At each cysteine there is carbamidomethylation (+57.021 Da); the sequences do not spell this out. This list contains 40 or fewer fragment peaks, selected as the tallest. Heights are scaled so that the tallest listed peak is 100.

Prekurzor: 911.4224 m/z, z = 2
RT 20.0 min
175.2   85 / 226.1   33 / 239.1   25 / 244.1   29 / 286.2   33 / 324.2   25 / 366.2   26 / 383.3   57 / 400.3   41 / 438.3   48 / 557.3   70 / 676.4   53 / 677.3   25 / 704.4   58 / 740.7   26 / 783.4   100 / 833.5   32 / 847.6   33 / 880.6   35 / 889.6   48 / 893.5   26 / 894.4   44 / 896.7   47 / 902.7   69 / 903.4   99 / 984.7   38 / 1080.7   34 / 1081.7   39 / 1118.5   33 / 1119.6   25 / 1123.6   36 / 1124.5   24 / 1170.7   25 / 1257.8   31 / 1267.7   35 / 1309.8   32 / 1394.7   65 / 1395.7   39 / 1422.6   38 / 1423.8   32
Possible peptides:
- WATHGEPSPVNSHPQR with a sodium ion in place of a proton (+21.982 Da); the site is not settled | 40%
Precursor neutral mass: 1820.830 Da
Marked peaks: y1 175.2 | precursor-18^2 902.7 | b6 704.4 | a6 676.4 | y3 400.3 | b13 1422.6 | b12-18 1267.7 | y10 1118.5 | b13 iso1 1423.8 | a11 1170.7 | y10 iso1 1119.6

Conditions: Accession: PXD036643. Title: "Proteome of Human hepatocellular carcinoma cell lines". The sample was prepared from Homo sapiens. Recorded for this sample: run type: fraction series; strain: HCCLM3; material: cultured cells; health: hepatocellular carcinoma; medium: DMEM with 10% fetal bovine serum; extract: whole-cell lysate tryptic peptides, high-pH reversed-phase fractionated; fraction: 3. Digestion protease: trypsin. Fragment spectra were generated by HCD and measured on Q Exactive HF. Fragment m/z values are accurate only to about 0.5.